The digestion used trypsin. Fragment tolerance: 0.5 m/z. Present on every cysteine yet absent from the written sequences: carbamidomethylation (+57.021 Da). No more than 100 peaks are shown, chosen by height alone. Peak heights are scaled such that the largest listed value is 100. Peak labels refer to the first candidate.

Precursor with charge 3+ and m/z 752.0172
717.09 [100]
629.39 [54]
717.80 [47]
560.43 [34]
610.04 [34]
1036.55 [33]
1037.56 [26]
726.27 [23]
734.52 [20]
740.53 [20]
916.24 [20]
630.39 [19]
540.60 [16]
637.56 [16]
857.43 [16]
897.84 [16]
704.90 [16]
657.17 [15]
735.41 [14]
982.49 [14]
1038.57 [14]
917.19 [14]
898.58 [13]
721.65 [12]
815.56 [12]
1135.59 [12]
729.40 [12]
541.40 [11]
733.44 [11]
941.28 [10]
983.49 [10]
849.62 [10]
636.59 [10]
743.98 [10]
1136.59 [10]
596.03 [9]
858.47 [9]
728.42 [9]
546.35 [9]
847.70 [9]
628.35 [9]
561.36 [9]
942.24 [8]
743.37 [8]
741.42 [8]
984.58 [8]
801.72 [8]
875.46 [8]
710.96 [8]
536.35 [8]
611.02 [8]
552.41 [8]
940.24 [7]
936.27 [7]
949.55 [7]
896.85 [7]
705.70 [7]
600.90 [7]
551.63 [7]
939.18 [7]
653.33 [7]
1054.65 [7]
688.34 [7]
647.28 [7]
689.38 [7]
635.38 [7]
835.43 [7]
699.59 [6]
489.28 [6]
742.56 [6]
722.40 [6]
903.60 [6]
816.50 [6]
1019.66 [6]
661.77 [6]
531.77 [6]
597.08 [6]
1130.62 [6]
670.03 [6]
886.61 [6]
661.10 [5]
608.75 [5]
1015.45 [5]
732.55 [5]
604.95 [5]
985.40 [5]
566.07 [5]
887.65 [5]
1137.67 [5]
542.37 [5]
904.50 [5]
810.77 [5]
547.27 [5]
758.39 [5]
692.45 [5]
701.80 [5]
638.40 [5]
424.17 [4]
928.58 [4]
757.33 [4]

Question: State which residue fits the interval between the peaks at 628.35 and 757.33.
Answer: Peak-to-peak difference 128.98; matches glutamate (E), residue mass 129.04.

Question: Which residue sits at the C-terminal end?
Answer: K, lysine.

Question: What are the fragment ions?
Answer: 424.17: b5; 560.43: b11^2+; 610.04: b12^2+; 628.35: b7; 635.38: y5; 704.90: y19^3+; 757.33: b8; 835.43: y7; 916.24: y16^2+; 949.55: y8; 982.49: b10; 983.49: b10 13C; 1036.55: y9; 1037.56: y9 13C; 1135.59: y10; 1136.59: y10 13C

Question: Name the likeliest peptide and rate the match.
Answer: AASGHGFEPQHVSNSLWACAK
Probability correct: 99%

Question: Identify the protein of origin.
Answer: RAP domain-containing protein (CHLRE_15g638954v5, A0A2K3CWS5), residues 269 to 289; number of other genes with the same peptide: 1.

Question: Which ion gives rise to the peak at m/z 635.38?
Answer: What appears at m/z 635.38 is y5, namely the last 5 residues (WACAK), charge 1+.

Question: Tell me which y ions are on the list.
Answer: y5, y7, y8, y9, y10, y16 and y19.